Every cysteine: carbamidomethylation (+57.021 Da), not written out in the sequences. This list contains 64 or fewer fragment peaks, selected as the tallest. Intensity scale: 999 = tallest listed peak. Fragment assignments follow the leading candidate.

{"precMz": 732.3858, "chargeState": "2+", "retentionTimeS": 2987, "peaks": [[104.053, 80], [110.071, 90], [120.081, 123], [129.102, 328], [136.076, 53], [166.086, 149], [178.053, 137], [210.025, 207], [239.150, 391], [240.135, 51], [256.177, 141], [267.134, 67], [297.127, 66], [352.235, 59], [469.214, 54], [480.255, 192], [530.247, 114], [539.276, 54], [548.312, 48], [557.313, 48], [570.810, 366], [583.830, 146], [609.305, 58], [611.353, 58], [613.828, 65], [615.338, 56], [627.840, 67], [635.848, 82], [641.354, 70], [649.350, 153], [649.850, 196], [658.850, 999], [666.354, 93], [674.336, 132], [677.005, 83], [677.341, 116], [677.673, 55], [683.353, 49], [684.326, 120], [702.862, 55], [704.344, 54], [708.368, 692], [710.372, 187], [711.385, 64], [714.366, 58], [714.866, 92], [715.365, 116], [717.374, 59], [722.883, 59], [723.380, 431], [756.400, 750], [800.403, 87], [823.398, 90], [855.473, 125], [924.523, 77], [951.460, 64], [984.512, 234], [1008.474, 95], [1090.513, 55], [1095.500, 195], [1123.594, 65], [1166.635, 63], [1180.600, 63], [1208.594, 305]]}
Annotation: {"120.081": "imm F", "166.086": "y1", "239.150": "b2-NH3", "256.177": "b2", "267.134": "y2", "352.235": "b3-NH3", "480.255": "y4", "570.810": "b10++", "609.305": "y5", "649.850": "b12++", "674.336": "y12-NH3++", "708.368": "y6", "723.380": "precursor-H2O++", "756.400": "b7", "823.398": "y7", "855.473": "b8", "951.460": "y8", "984.512": "b9", "1008.474": "y9", "1095.500": "y10", "1123.594": "b10-NH3", "1180.600": "b11-NH3", "1208.594": "y11"}
Assignment: VRLSGQDVERGTF
How sure: confident
Modified residues: none
Molecular formula: C62H102N20O21
Mass error: +2.9 ppm
Cleavages seen: 11 of 12
From protein: 2-oxoglutarate dehydrogenase-like, mitochondrial (OGDHL, Q9ULD0)
Species: Homo sapiens
Peptide ends: one end was not made by the enzyme

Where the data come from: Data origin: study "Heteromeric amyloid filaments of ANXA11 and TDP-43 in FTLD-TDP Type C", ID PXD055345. The sample under study is from Homo sapiens. Recorded for this sample: material: prefrontal cortex, sarkosyl-insoluble filament extract; clinical group: FTLD-TDP type C; extract: sarkosyl-insoluble, chymotrypsin digest; fraction: 2. For digestion, chymotrypsin was used. Recorded with HCD fragmentation (instrument: Q Exactive Plus).